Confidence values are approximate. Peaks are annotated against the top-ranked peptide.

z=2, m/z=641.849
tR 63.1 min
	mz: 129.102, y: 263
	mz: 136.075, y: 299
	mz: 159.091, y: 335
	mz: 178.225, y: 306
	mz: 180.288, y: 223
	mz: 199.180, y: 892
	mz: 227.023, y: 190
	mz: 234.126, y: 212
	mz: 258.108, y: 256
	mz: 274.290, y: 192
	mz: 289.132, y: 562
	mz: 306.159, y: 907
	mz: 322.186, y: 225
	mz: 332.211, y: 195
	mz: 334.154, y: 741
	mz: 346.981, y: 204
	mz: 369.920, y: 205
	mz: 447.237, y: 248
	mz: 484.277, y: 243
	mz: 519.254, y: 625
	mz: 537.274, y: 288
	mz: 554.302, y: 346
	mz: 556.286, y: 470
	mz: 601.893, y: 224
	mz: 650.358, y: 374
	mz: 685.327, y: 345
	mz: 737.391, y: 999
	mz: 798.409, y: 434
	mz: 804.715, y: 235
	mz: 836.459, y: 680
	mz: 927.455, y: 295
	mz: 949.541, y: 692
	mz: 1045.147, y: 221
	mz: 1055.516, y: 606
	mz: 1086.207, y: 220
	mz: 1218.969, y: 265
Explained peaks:
y7	737.391
a2	306.159
b2	334.154
y9	949.541
y8	836.459
y6	650.358
immonium W	159.091
immonium Y	136.075
y5	537.274
b3	447.237
Call: WFLVSLYGAAR (confidence 0.99)
Mods: none; Elemental formula: C63H91N15O14; Theoretical neutral mass: 1281.6870 Da; Intensity explained: 40%; Precursor neutral mass: 1281.683 Da; Order taken from the database: W1-F2, Y7-R11
Likely co-fragmented peptide: IIQELESFFR (2+, m/z 641.34): y2 322.186, b4 484.277, y4 556.286, y5 685.327, y6 798.409, y7 927.455, y8 1055.516

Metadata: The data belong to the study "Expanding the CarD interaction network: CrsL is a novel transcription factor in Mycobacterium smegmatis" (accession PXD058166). This sample is of Mycolicibacterium smegmatis origin. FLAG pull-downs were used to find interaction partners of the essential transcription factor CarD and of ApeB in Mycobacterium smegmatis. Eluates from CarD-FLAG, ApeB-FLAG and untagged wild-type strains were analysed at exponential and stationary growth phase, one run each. Conditions of this sample: material: cells; genotype: ApeB-FLAG; treatment: anhydrotetracycline induction; dose: 10 ng/mL anhydrotetracycline; time: stationary phase (24 h); medium: Middlebrook 7H9 with 0.2% glycerol and 0.05% Tween 80; extract: anti-FLAG immunoprecipitation eluate. The sample was digested using trypsin. Instrument: Orbitrap Fusion Lumos, HCD.